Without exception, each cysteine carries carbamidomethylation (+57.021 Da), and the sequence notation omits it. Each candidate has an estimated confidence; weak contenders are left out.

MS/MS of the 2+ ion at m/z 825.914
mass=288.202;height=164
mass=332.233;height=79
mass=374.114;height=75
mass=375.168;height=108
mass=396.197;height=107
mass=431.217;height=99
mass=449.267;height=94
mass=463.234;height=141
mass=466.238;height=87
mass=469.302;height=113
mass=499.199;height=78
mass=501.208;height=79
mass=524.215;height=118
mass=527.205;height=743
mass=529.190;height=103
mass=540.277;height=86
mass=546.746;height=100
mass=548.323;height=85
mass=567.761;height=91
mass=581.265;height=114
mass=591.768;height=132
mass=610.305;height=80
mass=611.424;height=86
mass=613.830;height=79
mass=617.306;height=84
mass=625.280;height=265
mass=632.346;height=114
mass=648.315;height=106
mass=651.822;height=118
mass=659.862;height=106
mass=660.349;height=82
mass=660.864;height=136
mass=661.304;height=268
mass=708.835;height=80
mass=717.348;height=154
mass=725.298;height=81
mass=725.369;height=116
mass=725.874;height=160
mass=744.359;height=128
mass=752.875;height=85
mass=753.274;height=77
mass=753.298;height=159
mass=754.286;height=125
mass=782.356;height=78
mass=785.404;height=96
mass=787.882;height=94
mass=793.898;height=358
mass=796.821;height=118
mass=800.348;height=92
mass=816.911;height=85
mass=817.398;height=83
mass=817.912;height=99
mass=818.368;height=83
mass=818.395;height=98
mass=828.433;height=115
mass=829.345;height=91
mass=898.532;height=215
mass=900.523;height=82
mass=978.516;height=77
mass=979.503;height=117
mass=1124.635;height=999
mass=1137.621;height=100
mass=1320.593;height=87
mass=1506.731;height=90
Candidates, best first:
#1 SNMGHPEPASGLAALAK [99%]
Modified residues: none; Theoretical neutral mass: 1649.8195 Da; Protein match: Fatty acid synthase (FASN, P49327); Precursor neutral mass: 1649.813 Da
Marked peaks:
898.532 y10
1124.635 y12
659.862 y14++
725.369 y15++
527.205 b5
753.298 b7
625.280 b13++
1320.593 b14
717.348 b15++
752.875 b16++
524.215 b11-H2O++
581.265 b12-NH3++
708.835 b15-NH3++
744.359 b16-NH3++
816.911 precursor-H2O++
817.398 precursor-NH3++
725.874 y15++ iso1

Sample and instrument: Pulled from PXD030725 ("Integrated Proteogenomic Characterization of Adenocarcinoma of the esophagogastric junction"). Sample from Homo sapiens. Sample details: material: esophagogastric junction tissue. The proteins were cleaved with trypsin. The instrument used was autoflex.